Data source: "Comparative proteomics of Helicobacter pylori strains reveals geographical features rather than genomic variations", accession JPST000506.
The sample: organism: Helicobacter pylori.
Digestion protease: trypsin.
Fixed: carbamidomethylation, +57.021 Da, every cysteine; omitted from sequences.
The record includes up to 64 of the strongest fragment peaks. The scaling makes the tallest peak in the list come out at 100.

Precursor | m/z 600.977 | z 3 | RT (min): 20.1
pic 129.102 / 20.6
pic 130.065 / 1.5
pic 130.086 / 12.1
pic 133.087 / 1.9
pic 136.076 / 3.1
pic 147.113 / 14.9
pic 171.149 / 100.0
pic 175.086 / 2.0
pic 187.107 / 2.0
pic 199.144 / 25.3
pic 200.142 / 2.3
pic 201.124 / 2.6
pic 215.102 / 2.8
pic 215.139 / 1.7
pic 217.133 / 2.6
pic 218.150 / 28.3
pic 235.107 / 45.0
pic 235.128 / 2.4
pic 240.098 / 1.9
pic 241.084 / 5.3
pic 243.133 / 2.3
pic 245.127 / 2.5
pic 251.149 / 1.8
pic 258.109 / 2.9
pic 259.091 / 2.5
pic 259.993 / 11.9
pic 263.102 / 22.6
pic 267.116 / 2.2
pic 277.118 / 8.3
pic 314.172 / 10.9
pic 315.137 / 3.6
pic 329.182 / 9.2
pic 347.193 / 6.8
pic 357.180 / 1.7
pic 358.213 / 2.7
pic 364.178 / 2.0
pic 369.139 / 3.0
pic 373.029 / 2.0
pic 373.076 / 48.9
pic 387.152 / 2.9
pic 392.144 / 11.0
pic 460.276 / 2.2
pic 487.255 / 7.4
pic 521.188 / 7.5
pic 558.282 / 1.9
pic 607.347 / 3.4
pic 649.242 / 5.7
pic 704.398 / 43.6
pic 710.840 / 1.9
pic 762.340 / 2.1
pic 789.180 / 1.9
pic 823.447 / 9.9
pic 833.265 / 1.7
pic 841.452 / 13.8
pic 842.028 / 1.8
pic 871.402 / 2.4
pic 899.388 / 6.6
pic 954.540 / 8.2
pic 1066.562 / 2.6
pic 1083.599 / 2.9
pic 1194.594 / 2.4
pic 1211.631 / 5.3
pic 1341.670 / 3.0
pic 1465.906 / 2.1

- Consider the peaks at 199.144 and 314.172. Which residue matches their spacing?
  Here the gap is 115.028, a match for aspartate (D) with its residue mass of 115.027.

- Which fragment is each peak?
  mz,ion
147.113,y1
218.150,y2
347.193,y3
460.276,y4
607.347,y5
704.398,y6
841.452,y7
954.540,y8
1211.631,y10
199.144,b2
314.172,b3
129.102,y1-18
130.086,y1-17
200.142,y2-18
201.124,y2-17
329.182,y3-18
823.447,y7-18
171.149,a2
187.107,internal VD-28
215.102,internal VD
215.139,internal LE-28
217.133,internal PF-28
235.107,internal DF-28
240.098,internal EQ-18
241.084,internal EE-18
243.133,internal LE
245.127,internal PF
251.149,internal LH
258.109,internal EQ
259.091,internal EE
263.102,internal DF
277.118,internal FE
358.213,internal PFL
369.139,internal EEQ-18
387.152,internal EEQ
392.144,internal DFE
487.255,internal PFLE
521.188,internal DFEE

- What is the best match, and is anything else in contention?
  VVDFEEQLHPFLEAK
Match confidence: 0.99

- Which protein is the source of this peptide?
  ATP synthase subunit alpha (atpA, P55987, Helicobacter pylori), residues 454 to 468.